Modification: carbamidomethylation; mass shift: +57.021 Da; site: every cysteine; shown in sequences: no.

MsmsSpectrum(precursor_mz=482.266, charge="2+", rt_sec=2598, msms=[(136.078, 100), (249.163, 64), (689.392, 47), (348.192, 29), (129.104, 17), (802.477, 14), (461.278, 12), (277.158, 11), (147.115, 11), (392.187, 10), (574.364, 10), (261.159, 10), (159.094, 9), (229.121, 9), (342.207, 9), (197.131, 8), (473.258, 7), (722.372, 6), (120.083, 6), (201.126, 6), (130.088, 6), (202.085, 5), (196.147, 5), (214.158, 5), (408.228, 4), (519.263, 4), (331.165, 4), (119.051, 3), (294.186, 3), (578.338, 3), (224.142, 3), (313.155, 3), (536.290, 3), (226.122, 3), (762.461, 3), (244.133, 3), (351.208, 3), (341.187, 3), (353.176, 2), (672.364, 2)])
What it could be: {"QLWQNFK": 0.90}
Mods: none | Chemical formula: C46H66N12O11 | Explained intensity: 21% | Bond coverage: 5 of 6
Peak labels: 147.12 is y1; 294.19 is y2; 408.23 is y3; 536.29 is y4; 722.37 is y5; 129.10 is y1-H2O; 130.09 is y1-NH3; 277.16 is y2-NH3; 519.26 is y4-NH3; 353.18 is y5-NH3^2+; 224.14 is b2-H2O; 214.16 is a2; 473.26 is p-H2O^2+; 120.08 is immonium F; 159.09 is immonium W

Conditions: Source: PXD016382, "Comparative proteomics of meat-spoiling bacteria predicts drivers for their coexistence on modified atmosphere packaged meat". Sample conditions: material: bacterial cells; medium: meat simulation medium; time: exponential growth phase. Proteolysis was carried out with trypsin. Mass spectrometer: Q Exactive HF-X. Fragmentation method: HCD.